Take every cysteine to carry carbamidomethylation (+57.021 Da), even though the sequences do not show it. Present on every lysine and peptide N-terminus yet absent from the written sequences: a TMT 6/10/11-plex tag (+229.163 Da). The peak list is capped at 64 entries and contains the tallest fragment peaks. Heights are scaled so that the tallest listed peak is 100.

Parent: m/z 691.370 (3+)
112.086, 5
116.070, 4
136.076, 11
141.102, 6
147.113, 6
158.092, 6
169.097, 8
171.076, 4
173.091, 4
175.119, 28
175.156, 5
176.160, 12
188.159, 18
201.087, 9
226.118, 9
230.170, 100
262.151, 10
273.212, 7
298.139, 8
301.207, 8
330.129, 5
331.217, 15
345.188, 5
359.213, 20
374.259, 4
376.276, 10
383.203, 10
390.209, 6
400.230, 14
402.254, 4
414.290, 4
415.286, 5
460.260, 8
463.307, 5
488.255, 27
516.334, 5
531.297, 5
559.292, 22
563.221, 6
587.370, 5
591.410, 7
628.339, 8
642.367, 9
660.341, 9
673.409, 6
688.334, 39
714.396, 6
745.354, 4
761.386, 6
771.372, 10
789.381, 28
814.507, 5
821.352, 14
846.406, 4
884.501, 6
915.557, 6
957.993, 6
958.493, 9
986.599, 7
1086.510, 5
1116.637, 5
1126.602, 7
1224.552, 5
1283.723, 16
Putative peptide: EEAETPAEATGKPQR (prob. 99%)
Chemical formula: C82[13C]8H148N22[15N]2O31
Matched intensity: 68%
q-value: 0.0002
Taxon: Homo sapiens
Precursor neutral mass: 2071.088 Da
Order not fixed by the main ion series: P6-E8, G11-K12, P13-Q14
Peak assignments: 230.170 whole tag, 688.334 b_4, 175.119 y_1, 789.381 b_5, 488.255 b_2, 559.292 b_3, 359.213 b_1, 1283.723 y_10, 331.217 a_1, 400.230 y_3, 383.203 y_3-NH3, 771.372 b_5-H2O, 201.087 int(EA), 660.341 a_4, 642.367 y_10++, 226.118 int(PQ), 169.097 int(PA), 298.139 int(PAE), 460.260 a_2, 986.599 y_7, 915.557 y_6, 141.102 int(PA-CO), 761.386 a_5, 158.092 y_1-NH3, 587.370 int(ATGK), 112.086 imm. R-NH3, 415.286 int(GK), 516.334 int(TGK), 1086.510 b_8, 531.297 a_3, 330.129 int(EAE), 814.507 y_5, 173.091 int(AT)

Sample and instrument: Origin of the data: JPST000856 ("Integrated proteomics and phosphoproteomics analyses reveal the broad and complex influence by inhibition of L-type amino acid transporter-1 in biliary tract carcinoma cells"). The sample was taken from Homo sapiens. Sample details: strain: KKU-100; material: biliary tract cancer cells; extract: whole proteome. The protease here was trypsin. The experiment used Q Exactive as its mass spectrometer.